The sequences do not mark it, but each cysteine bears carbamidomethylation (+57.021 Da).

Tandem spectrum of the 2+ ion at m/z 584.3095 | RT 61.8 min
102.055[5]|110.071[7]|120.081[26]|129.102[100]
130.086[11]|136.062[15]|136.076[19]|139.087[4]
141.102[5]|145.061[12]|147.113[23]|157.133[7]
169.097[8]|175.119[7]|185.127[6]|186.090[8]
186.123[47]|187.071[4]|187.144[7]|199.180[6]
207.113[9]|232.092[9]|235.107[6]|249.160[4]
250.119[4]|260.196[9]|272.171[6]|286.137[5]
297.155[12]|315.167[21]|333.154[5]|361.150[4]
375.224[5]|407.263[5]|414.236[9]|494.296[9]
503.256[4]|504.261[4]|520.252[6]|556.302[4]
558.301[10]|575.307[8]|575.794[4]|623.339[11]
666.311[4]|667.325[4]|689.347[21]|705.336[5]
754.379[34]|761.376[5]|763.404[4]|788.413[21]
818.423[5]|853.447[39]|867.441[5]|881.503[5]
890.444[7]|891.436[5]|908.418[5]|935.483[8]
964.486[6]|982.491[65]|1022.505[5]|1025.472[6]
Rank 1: GKEVMESFLK
Est. probability: 90%
Next best: GKEVMESFIK (10%)
I/L variants: identical fragment masses.
Modified residues: none
Monoisotopic mass: 1166.6005 Da
Neutral mass: 1166.604 Da
Order taken from the database: G1-K2
Fragment matches, assuming the first: 102.055 = immonium E | 120.081 = immonium F | 129.102 = y1-H2O | 130.086 = y1-NH3 | 147.113 = y1 | 169.097 = b2-NH3 | 186.123 = b2 | 207.113 = internal-SF-CO | 235.107 = internal-SF | 260.196 = y2 | 297.155 = b3-H2O | 315.167 = b3 | 407.263 = y3 | 414.236 = b4 | 494.296 = y4 | 575.307 = precursor-H2O++ | 575.794 = precursor-NH3++ | 623.339 = y5 | 754.379 = y6 | 853.447 = y7 | 908.418 = b8 | 964.486 = y8-H2O | 982.491 = y8

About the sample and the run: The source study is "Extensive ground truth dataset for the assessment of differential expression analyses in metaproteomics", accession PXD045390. Cleavage enzyme: trypsin. Precursors were fragmented using HCD; instrument: Orbitrap Exploris 480.